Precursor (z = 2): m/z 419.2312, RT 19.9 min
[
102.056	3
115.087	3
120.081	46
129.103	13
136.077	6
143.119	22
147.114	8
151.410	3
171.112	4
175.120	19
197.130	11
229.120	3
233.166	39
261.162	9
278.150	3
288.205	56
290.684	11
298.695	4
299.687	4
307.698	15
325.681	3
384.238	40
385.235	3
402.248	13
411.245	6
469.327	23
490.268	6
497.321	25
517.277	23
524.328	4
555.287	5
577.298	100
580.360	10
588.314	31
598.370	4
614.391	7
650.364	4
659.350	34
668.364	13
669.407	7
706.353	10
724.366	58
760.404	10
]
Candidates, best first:
1. IFSSDLR, probability 98%
Error: +10.3 ppm; Share of listed intensity explained: 48%; Cleavages seen: 5 of 6; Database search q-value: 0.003; Protein: Sensor histidine kinase (C3Y92_11260, A0A4P6HM27)
Fragment ions: 120.081 = immonium F; 175.120 = y1; 229.120 = DL internal; 233.166 = a2; 261.162 = b2; 288.205 = y2; 490.268 = y4; 577.298 = y5; 706.353 = y6-H2O; 724.366 = y6
Further peaks fit a co-eluting peptide: RLNITAADNLR/3 at m/z 419.58, with 384.238 = b3; 402.248 = y3; 497.321 = b4; 517.277 = y4; 588.314 = y5; 598.370 = b5; 659.350 = y6; 669.407 = b6; 760.404 = y7

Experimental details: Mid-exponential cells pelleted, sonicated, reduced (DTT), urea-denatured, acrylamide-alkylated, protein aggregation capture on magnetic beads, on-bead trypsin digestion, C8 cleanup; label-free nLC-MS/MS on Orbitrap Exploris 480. Conditions of this sample: material: cells; genotype: wild type; treatment: electron donor: methanol; dose: 20 mM; medium: sulfate basal medium with cobalt and vitamin B12; time: mid-exponential phase. Proteins were digested with trypsin. MS instrument: Orbitrap Exploris 480 | fragmentation: HCD.